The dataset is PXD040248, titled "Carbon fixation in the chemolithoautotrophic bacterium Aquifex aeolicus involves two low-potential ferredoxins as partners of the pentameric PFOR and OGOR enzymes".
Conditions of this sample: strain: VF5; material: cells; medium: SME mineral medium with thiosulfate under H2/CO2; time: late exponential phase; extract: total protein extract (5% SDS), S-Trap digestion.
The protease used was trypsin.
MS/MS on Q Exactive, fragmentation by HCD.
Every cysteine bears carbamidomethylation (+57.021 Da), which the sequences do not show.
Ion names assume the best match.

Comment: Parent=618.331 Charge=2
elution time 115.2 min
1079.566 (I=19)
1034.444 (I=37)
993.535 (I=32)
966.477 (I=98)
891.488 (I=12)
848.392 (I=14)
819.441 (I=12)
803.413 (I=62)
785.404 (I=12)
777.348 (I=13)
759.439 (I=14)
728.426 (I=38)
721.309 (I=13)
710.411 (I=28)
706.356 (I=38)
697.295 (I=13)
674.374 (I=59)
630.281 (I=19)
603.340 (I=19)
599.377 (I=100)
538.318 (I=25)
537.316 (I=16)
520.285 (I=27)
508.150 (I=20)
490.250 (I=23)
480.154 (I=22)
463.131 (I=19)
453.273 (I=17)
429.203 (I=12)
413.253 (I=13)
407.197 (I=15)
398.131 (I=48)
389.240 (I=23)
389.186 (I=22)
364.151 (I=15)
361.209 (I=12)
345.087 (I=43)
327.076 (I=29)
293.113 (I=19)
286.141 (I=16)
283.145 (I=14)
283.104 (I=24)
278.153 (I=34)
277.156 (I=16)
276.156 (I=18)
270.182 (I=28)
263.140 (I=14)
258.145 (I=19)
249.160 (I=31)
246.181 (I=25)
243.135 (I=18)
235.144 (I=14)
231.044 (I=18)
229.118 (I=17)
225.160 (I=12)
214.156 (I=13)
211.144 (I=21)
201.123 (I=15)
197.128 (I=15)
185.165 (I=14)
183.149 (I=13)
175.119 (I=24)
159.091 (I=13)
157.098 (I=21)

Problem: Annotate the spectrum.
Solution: y2 (246.181), y3 (361.209), y4 (490.250), y5 (603.340), y6 (674.374), y7 (803.413), y8 (966.477), y9 (1079.566), b2 (157.098), b3 (270.182), y7-18 (785.404), internal-YEA (364.151)

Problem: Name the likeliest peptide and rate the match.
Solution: GVIYEAIEDVK
Posterior probability: 0.99